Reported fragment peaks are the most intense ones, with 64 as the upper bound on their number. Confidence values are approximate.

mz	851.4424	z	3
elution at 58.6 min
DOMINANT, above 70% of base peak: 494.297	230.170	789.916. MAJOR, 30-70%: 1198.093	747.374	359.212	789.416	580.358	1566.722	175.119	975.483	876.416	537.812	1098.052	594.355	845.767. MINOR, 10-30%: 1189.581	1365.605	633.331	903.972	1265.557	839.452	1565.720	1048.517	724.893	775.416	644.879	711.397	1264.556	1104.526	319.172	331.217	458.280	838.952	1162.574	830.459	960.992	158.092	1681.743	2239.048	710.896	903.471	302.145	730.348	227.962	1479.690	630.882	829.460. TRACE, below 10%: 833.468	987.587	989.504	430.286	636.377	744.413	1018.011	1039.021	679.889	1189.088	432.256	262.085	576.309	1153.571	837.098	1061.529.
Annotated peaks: 175.119 y1 +R, 319.172 y3 +GS, 432.256 y4 +L, 576.309 y6 +GS, 633.331 y7 +G, 747.374 y8 +N, 876.416 y9 +E, 975.483 y10 +V, 1104.526 y11 +E, 1264.556 y12 +C[+57.0215], 1365.605 y13 +T, 1565.720 y15 +SL, 359.212 b1 +[+229.1629]-E, 458.280 b2 +V, 987.587 b5 +GK[+229.1629]D, 494.297 b5 2+, 537.812 b6 2+ +S, 594.355 b7 2+ +L, 644.879 b8 2+ +T, 724.893 b9 2+ +C[+57.0215], 789.416 b10 2+ +E, 838.952 b11 2+ +V, 903.471 b12 2+ +E, 158.092 y1-NH3, 302.145 y3-NH3, 730.348 y8-NH3, 331.217 a1, 430.286 a2, 845.767 parent-NH3 3+, 262.085 internal-TC[+57.0215], 230.170 cleaved tag, 789.916 b10 2+ isotope, 839.452 b11 2+ isotope, 903.972 b12 2+ isotope, 1265.557 y12 isotope, 1566.722 y15 isotope
Match: [+229.1629]-EVGK[+229.1629]DSLTC[+57.0215]EVENGGSLGSR (very strong)
Elemental formula: C99[13C]8H180N28[15N]2O39S
Mass error: +3.9 ppm
Backbone bonds with an ion: 15 of 19
Species: Drosophila melanogaster
Measured neutral mass: 2551.305 Da

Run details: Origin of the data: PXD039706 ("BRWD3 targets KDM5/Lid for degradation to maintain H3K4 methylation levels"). This sample is of Drosophila melanogaster origin. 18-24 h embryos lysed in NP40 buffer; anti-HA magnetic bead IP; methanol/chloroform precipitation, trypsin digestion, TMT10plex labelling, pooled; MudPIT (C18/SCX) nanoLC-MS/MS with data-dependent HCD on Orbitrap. Recorded for this sample: material: embryos; time: 18-24 h after egg laying; extract: anti-HA immunoprecipitation; mixed conditions: BRWD3-HA IP and Oregon-R control IP, 3 replicates each. Digested with trypsin. Precursors were fragmented using HCD; instrument: Orbitrap Fusion.